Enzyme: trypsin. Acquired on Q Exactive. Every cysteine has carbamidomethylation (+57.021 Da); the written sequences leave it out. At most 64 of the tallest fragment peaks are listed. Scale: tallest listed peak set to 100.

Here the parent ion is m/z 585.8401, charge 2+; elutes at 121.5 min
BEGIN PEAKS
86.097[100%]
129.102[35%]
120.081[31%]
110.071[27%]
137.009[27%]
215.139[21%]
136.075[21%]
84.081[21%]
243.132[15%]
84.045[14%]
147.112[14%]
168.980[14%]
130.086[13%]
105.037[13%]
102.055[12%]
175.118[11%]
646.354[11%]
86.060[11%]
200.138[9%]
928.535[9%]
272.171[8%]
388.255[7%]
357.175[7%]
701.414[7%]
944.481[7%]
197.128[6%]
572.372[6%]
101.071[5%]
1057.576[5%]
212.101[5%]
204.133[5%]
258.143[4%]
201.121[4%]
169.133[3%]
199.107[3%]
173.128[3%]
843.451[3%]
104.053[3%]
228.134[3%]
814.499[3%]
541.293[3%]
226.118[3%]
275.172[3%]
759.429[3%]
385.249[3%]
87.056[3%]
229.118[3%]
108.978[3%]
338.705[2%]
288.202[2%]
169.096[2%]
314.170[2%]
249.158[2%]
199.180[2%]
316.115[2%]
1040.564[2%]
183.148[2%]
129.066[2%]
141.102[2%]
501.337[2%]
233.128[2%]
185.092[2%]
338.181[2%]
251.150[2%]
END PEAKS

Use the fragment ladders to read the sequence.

The precursor at m/z 585.8401 with charge 2+ has a neutral mass of 1169.666 Da.

y ladder, read from the C-terminal end, beginning with water plus a proton (19.018):
y1 147.112: +128.094 = K
y2 275.172: +128.060 = Q
y3 388.255: +113.083 = L/I
y4 501.337: +113.082 = L/I
y5 572.372: +71.035 = A
y6 701.414: +129.042 = E
y7 814.499: +113.085 = L/I
y8 928.535: +114.036 = N
y9 1057.576: +129.041 = tentatively E
From the final y ion to the whole peptide (MH+): 113.10 = L/I

The b ions, taken from the N-terminus, build up from a proton (1.007):
b2 243.132: +242.125 = a gap that may be E + L/I, or K + N (this step gives no order)
b3 357.175: +114.043 = N

Sequence with mass gaps: L[129.041 Da]NLEALLQK. Read L as L or I.

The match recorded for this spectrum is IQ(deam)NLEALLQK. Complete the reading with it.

The gap of 129.041 is Q(deam), calculated 129.043.
Whole peptide: calculated 1169.666 Da, measured 1169.666.

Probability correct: 99%
Explained peaks:
- imm(E-H2O), 84.045
- imm(K-NH3), 84.081
- imm(L/I), 86.097
- imm(N), 87.056
- imm(Q), 101.071
- imm(E), 102.055
- y1-H2O, 129.102
- y1-NH3, 130.086
- y1, 147.112
- a2, 215.139
- b2, 243.132
- y2-NH3, 258.143
- y2, 275.172
- LEA internal, 314.170
- b3, 357.175
- y3, 388.255
- y4, 501.337
- y5, 572.372
- y6, 701.414
- y7, 814.499
- y8, 928.535
- y9-NH3, 1040.564
- y9, 1057.576